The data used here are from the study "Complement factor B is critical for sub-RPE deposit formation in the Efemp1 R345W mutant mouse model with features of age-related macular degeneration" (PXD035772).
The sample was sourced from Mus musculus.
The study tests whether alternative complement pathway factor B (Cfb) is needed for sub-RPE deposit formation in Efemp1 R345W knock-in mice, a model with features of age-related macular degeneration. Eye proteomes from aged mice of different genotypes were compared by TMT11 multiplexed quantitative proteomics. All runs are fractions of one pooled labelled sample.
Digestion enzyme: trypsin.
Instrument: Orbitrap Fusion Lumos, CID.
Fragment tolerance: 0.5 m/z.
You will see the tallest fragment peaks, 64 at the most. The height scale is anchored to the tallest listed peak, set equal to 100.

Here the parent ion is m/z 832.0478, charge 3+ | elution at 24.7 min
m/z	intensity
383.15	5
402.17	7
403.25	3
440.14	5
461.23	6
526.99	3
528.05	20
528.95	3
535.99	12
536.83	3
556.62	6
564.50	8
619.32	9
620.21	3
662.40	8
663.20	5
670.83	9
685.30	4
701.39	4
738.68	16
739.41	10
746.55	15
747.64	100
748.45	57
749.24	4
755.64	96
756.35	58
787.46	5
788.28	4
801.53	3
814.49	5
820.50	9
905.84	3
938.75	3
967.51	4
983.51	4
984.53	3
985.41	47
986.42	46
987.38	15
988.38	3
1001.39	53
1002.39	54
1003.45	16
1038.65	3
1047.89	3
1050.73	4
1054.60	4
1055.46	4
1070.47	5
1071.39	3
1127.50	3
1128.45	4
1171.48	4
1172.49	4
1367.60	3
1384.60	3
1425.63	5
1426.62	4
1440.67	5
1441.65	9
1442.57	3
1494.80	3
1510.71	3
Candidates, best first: {"[TMT6plex]-GDP[Oxidation]GEDGQP[Oxidation]GPDGPP[Oxidation]GPAGTTGQR": "35%"}
Measured neutral mass: 2493.122 Da
Ions assigned: 461.23 y4; 619.32 y6; 787.46 y8; 1054.60 y11; 528.05 y11²⁺; 662.40 y14²⁺; 747.64 y16²⁺; 402.17 b2; 701.39 b5; 1001.39 b8; 1171.48 b10; 1440.67 b13; 738.68 y16-H2O²⁺ or y16-NH3²⁺; 620.21 y6+i